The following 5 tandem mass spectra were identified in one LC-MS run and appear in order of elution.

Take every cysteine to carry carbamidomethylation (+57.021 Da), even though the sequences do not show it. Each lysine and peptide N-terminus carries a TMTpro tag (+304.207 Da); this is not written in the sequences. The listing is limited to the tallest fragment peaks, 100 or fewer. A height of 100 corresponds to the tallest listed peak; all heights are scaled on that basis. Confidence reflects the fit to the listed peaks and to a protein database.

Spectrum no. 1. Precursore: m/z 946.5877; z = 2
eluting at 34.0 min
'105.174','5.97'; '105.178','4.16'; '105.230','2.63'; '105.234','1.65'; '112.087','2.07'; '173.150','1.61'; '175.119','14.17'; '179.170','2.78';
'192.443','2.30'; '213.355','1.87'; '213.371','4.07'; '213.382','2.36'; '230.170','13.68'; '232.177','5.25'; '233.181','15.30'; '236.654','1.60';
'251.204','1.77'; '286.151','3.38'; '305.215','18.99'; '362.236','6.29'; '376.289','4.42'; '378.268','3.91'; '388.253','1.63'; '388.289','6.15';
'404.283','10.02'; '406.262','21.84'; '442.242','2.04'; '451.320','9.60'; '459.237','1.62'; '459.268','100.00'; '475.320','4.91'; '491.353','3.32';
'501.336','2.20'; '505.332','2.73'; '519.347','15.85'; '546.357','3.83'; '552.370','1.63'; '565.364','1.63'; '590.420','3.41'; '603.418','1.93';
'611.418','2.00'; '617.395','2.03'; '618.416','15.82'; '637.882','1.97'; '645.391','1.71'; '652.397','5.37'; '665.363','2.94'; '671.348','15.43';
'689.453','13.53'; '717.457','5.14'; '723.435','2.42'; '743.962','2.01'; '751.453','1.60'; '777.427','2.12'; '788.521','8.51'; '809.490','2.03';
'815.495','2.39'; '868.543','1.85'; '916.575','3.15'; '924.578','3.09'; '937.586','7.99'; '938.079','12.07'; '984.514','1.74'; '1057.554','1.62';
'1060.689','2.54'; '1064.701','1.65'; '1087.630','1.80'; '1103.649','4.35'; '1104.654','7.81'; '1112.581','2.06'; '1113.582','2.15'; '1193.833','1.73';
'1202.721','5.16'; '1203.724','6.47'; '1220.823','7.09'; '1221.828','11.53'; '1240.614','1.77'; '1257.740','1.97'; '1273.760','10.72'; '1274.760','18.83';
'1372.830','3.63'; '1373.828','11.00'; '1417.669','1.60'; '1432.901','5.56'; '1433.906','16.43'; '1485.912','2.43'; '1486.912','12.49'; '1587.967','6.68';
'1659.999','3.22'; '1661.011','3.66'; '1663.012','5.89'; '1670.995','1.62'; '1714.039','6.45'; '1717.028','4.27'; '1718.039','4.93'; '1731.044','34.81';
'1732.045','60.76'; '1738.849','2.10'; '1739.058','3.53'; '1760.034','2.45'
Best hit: TLVAVKPDGVQR selected as M+1 (confidence 99%)
Chemical formula: C72[13C]14H149N19[15N]4O23
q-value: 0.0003
Protein match: Nucleoside diphosphate kinase, mitochondrial (NME4, O00746)
Taxon: Homo sapiens
Labelled peaks: immonium R-NH3 112.087 | y1 175.119 | y2-NH3 286.151 | whole tag 305.215 | a1 378.268 | b1 406.262 | y4-NH3 442.242 | y4 459.268 | a2 491.353 | b2-H2O 501.336 | b2 519.347 | a3 590.420 | AVK internal 603.418 | b3 618.416 | KPD internal 645.391 | y6 671.348 | b4 689.453 | b5 788.521 | y7 1103.649 | y7 iso1 1104.654 | y8 1202.721 | y8 iso1 1203.724 | b6 1220.823 | b6 iso1 1221.828 | y9 1273.760 | y9 iso1 1274.760 | y10 1372.830 | y10 iso1 1373.828 | b8 1432.901 | b8 iso1 1433.906 | y11 1485.912 | y11 iso1 1486.912

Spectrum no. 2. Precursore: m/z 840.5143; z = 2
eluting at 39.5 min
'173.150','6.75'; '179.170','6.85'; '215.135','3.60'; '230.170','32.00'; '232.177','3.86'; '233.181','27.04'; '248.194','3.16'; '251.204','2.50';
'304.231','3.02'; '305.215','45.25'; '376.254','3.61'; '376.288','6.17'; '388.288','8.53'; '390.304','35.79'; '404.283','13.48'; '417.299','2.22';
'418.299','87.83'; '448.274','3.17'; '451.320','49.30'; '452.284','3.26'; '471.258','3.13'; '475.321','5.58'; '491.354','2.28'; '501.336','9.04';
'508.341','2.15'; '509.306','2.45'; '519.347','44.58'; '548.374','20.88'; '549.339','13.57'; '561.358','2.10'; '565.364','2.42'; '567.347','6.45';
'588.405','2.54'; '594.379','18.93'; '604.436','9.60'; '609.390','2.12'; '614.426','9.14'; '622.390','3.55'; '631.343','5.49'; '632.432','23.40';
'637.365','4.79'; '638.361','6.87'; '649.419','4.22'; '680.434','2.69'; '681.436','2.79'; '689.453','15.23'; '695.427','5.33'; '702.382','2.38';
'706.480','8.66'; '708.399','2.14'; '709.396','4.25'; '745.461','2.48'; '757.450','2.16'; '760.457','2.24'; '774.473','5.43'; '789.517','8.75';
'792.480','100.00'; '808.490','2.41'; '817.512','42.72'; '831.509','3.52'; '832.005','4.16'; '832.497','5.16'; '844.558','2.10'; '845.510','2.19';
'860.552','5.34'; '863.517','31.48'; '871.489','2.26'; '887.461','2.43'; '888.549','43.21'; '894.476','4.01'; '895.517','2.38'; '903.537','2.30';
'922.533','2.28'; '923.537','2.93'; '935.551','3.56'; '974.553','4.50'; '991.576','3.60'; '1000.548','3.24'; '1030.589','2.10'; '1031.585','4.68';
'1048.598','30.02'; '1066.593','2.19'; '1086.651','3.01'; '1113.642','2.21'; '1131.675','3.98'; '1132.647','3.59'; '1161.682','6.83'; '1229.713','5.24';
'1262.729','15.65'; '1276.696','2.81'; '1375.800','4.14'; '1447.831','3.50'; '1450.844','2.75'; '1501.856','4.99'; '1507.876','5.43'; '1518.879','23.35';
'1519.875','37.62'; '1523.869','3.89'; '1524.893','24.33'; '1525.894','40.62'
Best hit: ITIGQAPTE[Methyl]K (confidence 90%)
Chemical formula: C63[13C]14H132N14[15N]4O22
Precursor mass error: +1.5 ppm
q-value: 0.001
Protein match: C-1-tetrahydrofolate synthase, cytoplasmic (MTHFD1, P11586)
Taxon: Homo sapiens
Labelled peaks: whole tag 305.215 | a1 390.304 | b1 418.299 | y1 451.320 | a2 491.354 | b2-H2O 501.336 | b2 519.347 | y2 594.379 | a3 604.436 | b3-H2O 614.426 | b3 632.432 | b4 689.453 | y3 695.427 | y4-H2O 774.473 | a5 789.517 | y4 792.480 | b5 817.512 | prec-H2O++ 831.509 | prec-NH3++ 832.005 | y5-H2O 845.510 | a6 860.552 | y5 863.517 | b6 888.549 | y6-NH3 974.553 | y6 991.576 | y7-H2O 1030.589 | y7 1048.598 | b8 1086.651 | y8 1161.682 | b9 1229.713 | y9 1262.729

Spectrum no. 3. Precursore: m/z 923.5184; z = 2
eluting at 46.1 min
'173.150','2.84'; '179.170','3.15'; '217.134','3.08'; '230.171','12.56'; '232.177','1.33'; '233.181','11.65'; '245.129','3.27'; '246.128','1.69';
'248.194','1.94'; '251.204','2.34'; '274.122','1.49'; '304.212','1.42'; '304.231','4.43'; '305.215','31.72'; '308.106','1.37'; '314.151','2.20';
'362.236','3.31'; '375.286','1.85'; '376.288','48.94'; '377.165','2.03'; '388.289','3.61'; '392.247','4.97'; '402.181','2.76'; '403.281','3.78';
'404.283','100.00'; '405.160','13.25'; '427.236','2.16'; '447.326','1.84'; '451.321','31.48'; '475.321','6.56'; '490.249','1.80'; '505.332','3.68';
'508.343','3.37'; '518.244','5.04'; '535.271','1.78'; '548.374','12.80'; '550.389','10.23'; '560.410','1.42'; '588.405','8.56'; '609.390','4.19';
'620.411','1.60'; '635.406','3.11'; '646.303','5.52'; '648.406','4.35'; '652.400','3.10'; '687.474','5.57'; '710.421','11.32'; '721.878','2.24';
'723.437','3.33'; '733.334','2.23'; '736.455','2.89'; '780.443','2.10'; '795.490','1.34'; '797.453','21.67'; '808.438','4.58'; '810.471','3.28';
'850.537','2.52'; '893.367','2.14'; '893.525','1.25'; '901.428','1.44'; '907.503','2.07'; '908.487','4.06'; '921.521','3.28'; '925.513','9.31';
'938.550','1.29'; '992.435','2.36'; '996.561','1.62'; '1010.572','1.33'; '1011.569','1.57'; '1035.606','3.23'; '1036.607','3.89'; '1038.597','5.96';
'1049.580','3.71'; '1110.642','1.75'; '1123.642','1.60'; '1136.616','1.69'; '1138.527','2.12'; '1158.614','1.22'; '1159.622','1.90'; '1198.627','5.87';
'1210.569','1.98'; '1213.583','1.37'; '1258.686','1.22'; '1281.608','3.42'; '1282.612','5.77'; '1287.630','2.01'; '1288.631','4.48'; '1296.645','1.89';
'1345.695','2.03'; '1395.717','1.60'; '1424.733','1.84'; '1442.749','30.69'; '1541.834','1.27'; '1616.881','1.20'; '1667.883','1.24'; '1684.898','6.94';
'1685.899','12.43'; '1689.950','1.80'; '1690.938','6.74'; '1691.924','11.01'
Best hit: VPFCLQSCVK (confidence 99%)
Chemical formula: C70[13C]14H138N16[15N]4O21S2
Precursor mass error: +4.6 ppm
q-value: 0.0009
Protein match: Glutaminase kidney isoform, mitochondrial (GLS, O94925)
Taxon: Homo sapiens
Labelled peaks: PF-CO internal 217.134 | PF internal 245.129 | CL-CO internal 246.128 | CL internal 274.122 | whole tag 305.215 | FC internal 308.106 | a1 376.288 | CLQ internal 402.181 | b1 404.283 | PFC internal 405.160 | y1 451.321 | PFCL internal 518.244 | y2 550.389 | a3 620.411 | PFCLQ internal 646.303 | b3 648.406 | y3 710.421 | y9++ 721.878 | PFCLQS internal 733.334 | a4 780.443 | y4 797.453 | b4 808.438 | a5 893.525 | y5-H2O 907.503 | y5-NH3 908.487 | b5 921.521 | y5 925.513 | y6 1038.597 | b6 1049.580 | b7 1136.616 | y7 1198.627 | b8 1296.645 | y8 1345.695 | b9 1395.717 | y9-H2O 1424.733 | y9 1442.749

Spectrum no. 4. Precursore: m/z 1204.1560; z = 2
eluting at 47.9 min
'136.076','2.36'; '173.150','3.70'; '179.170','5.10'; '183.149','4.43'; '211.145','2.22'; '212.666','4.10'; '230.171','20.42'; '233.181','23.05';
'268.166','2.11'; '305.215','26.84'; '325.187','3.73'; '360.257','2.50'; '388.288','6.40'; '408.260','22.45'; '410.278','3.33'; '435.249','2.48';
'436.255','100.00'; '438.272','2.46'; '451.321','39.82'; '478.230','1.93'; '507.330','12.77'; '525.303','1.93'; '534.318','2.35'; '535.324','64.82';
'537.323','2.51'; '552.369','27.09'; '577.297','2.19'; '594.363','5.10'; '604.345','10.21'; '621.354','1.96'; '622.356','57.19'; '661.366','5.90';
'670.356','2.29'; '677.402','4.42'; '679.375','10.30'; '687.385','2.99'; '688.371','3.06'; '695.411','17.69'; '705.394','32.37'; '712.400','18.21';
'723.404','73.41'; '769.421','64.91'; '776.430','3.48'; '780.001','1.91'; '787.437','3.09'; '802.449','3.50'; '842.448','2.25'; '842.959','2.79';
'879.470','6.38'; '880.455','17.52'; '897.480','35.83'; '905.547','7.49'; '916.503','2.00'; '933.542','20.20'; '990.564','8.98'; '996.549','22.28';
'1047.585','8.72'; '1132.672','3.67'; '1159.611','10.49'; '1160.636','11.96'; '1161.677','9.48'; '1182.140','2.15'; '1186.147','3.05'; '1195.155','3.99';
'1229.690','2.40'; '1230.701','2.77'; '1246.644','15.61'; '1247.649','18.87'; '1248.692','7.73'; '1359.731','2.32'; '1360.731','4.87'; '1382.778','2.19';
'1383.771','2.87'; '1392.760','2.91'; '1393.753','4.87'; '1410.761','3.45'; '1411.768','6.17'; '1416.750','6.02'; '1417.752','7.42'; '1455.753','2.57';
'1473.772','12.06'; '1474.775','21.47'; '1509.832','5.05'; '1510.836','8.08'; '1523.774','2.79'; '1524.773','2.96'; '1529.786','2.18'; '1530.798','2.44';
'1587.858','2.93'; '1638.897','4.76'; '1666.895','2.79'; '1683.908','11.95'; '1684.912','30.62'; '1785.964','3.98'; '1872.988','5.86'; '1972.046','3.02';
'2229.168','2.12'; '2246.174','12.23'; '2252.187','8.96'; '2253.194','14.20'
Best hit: MVSTPIGGLSYVQGCTK selected as M+1 (confidence 99%)
Chemical formula: C93[13C]14H178N22[15N]4O31S2
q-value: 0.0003
Protein match: Medium-chain acyl-CoA ligase ACSF2, mitochondrial (ACSF2, Q96CM8)
Taxon: Homo sapiens
Labelled peaks: immonium Y 136.076 | PI-CO internal 183.149 | PI internal 211.145 | PIG internal 268.166 | whole tag 305.215 | PIGG internal 325.187 | a1 408.260 | b1 436.255 | PIGGL internal 438.272 | y1 451.321 | SYVQ internal 478.230 | a2 507.330 | PIGGLS internal 525.303 | b2 535.324 | y2 552.369 | a3 594.363 | b3-H2O 604.345 | b3 622.356 | a4 695.411 | b4-H2O 705.394 | y3 712.400 | b4 723.404 | y4 769.421 | b5-H2O 802.449 | y5-H2O 879.470 | y5-NH3 880.455 | y5 897.480 | a6 905.547 | b6 933.542 | b7 990.564 | y6 996.549 | b8 1047.585 | y7 1159.611 | b10-H2O 1229.690 | b10-H2O iso1 1230.701 | y8 1246.644 | y8 iso1 1247.649 | y9 1359.731 | y9 iso1 1360.731 | a11 1382.778 | a11 iso1 1383.771 | b11-H2O 1392.760 | b11-H2O iso1 1393.753 | b11 1410.761 | b11 iso1 1411.768 | y10 1416.750 | y10 iso1 1417.752 | y11-H2O 1455.753 | y11 1473.772 | y11 iso1 1474.775 | b12 1509.832 | b12 iso1 1510.836 | y13-NH3 1666.895 | y13 1683.908 | y13 iso1 1684.912

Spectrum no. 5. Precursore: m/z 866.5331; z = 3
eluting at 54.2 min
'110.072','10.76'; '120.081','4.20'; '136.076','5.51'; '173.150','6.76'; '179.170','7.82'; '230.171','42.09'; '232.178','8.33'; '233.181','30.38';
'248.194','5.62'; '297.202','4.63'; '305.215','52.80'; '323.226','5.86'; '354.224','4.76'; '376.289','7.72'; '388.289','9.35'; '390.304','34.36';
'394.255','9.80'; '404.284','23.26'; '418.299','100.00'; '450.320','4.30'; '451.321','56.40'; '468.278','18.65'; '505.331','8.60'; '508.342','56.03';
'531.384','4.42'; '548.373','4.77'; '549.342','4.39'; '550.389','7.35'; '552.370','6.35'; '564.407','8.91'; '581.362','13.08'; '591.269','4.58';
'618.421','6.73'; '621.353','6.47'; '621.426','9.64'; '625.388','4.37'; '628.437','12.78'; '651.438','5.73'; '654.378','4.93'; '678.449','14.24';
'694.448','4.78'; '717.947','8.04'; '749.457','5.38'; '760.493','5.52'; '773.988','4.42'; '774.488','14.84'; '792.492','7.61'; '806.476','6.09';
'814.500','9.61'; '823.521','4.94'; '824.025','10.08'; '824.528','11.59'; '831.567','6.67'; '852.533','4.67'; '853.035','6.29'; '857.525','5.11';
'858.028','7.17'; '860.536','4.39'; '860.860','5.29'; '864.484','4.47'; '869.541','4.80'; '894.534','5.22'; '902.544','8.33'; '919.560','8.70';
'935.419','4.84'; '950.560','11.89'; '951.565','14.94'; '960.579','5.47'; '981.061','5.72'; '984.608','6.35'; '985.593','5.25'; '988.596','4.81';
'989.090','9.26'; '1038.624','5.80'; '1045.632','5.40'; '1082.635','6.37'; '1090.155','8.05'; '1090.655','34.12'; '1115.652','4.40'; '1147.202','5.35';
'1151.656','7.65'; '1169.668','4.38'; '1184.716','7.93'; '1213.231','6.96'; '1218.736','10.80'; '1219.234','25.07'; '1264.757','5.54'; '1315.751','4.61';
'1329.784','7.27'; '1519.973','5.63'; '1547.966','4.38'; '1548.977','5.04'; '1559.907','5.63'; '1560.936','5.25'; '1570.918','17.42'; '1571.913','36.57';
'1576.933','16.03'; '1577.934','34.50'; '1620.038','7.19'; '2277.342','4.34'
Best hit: LPIPRPGEVLGLVGTNGIGK selected as M+2 (confidence 90%); alternatively LPIPRPGEVLGLVGTN[Deamidated]GIGK selected as M+1 (confidence 10%)
The extra dalton could be deamidation or an isotope peak.
Chemical formula: C106[13C]14H205N27[15N]4O31
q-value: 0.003
Protein match: ATP-binding cassette sub-family E member 1 (ABCE1, P61221)
Taxon: Homo sapiens
Labelled peaks (top candidate): whole tag 305.215 | a1 390.304 | b1 418.299 | y1 451.321 | y2 508.342 | y3 621.426 | b3 628.437 | y4 678.449 | b12++ 773.988 | b12++ iso1 774.488 | y5 792.492 | b13++ 823.521 | b13++ iso1 824.025 | b13++ iso2 824.528 | y7 950.560 | y7 iso1 951.565 | y13 1560.936

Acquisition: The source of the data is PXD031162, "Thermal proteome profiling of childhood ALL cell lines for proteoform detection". The material is from Homo sapiens. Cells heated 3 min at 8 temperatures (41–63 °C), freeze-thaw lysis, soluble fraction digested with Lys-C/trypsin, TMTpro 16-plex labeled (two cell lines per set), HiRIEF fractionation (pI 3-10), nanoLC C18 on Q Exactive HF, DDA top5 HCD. Conditions of this sample: material: cells; health: childhood B cell precursor acute lymphoblastic leukemia; extract: soluble protein after heat treatment; fraction: 56. Protease: trypsin. Instrument: Q Exactive HF; fragmentation: HCD.